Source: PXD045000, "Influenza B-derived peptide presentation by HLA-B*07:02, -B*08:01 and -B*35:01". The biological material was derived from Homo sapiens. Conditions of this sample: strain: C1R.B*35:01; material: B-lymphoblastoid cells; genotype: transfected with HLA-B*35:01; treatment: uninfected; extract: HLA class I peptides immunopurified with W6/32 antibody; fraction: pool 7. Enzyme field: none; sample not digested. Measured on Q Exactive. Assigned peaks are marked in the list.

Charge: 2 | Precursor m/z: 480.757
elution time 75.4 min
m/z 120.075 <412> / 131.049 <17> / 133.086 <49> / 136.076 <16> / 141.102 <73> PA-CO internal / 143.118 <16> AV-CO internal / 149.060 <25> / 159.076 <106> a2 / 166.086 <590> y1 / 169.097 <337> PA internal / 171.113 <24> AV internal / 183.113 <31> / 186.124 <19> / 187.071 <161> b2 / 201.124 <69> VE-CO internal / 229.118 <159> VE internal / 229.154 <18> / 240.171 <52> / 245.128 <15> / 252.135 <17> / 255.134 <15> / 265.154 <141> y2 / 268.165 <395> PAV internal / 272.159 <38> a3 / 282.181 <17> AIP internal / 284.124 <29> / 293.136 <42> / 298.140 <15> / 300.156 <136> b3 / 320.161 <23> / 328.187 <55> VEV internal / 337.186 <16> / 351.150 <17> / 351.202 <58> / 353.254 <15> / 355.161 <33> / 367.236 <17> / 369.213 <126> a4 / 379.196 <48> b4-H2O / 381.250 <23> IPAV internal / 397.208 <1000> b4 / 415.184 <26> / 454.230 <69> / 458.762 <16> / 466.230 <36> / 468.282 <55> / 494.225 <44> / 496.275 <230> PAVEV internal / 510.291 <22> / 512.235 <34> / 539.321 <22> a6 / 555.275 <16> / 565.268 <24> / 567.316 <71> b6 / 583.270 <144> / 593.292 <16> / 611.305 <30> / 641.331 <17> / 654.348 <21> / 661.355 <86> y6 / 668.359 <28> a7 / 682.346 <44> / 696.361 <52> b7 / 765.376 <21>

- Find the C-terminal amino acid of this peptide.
  F = phenylalanine.

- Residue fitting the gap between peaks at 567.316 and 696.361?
  The separation is 129.045, consistent with glutamate (E) at residue mass 129.043.

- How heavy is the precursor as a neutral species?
  In daltons, 959.499, from (m/z − 1.00728) × 2.

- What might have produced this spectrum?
    DAIPAVEVF, probability 98%

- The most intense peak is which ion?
  You are looking at b4 at m/z 397.208, which corresponds to the first 4 residues (DAIP), charge 1+.

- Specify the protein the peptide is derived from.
  Peroxiredoxin-5, mitochondrial (PRDX5, P30044), residues 60 to 68.